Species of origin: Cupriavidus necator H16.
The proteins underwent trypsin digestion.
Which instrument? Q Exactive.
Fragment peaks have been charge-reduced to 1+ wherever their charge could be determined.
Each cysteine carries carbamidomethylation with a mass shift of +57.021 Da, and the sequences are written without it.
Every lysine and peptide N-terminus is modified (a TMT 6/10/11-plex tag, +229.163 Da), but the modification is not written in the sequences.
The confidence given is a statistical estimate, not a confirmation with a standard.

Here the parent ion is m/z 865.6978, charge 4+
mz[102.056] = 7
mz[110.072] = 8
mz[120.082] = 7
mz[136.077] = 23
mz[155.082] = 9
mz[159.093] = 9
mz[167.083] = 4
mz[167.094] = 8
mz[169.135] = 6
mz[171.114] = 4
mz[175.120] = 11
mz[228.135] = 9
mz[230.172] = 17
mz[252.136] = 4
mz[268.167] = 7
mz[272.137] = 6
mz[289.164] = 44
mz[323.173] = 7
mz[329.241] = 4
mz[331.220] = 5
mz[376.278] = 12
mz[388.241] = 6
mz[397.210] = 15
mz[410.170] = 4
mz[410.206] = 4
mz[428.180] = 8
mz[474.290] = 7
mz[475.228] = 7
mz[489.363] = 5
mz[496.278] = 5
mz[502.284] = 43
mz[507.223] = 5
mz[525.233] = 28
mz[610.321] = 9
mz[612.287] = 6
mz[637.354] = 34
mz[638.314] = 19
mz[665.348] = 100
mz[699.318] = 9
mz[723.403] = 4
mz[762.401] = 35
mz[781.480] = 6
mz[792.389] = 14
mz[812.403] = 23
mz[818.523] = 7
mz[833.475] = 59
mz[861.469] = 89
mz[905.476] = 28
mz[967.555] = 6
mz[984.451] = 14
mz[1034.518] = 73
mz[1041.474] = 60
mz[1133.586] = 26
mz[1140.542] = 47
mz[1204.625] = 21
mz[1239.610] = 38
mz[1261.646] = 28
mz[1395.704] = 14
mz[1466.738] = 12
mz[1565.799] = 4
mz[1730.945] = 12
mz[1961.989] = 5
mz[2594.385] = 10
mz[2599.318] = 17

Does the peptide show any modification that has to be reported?
Modifications to report: none.

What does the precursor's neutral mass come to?
Multiplying (m/z − 1.00728) by 4 gives a neutral mass of 3458.762 Da.

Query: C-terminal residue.
Residue: arginine (R).

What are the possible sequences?
TGNYPVPPGASDLPGLEVAGVVVGGDLSHADNR (prob. 0.99)

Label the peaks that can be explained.
y1 175.12 | y2 289.16 | y4 475.23 | y5 612.29 | y6 699.32 | y7 812.40 | y9 984.45 | y10 1041.47 | y11 1140.54 | y12 1239.61 | y14 1395.70 | y15 1466.74 | y16 1565.80 | y27 2599.32 | b1 331.22 | b2 388.24 | b3 502.28 | b4 665.35 | b5 762.40 | b6 861.47 | y2-NH3 272.14 | a3 474.29 | a4 637.35 | a6 833.48 | int. PG 155.08 | int. GL 171.11 | int. VAG 228.14 | int. PPG 252.14 | int. LPG 268.17 | int. PPGA 323.17 | int. PGLE 397.21 | int. PPGAS 410.21 | int. PGASD 428.18 | int. PGLEV 496.28 | int. PPGASD 525.23 | Imm-E 102.06 | Imm-H 110.07 | Imm-Y 136.08 | intact tag 230.17

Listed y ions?
y1, y2, y4, y5, y6, y7, y9, y10, y11, y12, y14, y15, y16 and y27.

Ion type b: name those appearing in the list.
b1, b2, b3, b4, b5 and b6.